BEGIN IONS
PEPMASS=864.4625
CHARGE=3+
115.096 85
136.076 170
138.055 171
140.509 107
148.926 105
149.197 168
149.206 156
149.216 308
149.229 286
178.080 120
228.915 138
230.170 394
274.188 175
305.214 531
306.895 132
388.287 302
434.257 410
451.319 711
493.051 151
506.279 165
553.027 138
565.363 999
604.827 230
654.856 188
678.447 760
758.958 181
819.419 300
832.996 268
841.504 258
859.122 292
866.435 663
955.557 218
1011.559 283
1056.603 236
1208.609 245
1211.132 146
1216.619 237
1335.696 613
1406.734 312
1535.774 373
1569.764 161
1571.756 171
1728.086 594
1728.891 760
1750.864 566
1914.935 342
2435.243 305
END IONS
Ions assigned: imm Y (136.076) | tag ion (305.214) | b1 (434.257) | y1 (451.319) | y2 (565.363) | y3 (678.447) | y4 (841.504) | y5 (955.557) | y6 (1056.603) | b9 (1335.696) | b10 (1406.734) | b11 (1535.774) | b13 (1750.864)
Match: [TMTpro]-EYRGQTPAQAETNYLNK[TMTpro] [very high]
Calculated mass: 2590.3637 Da
Error: +0.8 ppm
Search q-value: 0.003
From protein: Band 4.1-like protein 5 (Epb41l5, Q8BGS1)
Species: Mus musculus
Precursor neutral mass: 2590.366 Da
Order not fixed by the main ion series: Y2-Q9

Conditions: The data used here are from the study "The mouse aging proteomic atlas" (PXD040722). Sample origin: Mus musculus. Recorded for this sample: strain: C57BL/6J; genotype: wild type; mixed in run: ages 6, 15, 24 and 30 months. The proteins had been digested by trypsin. Data were collected on Orbitrap Fusion Lumos.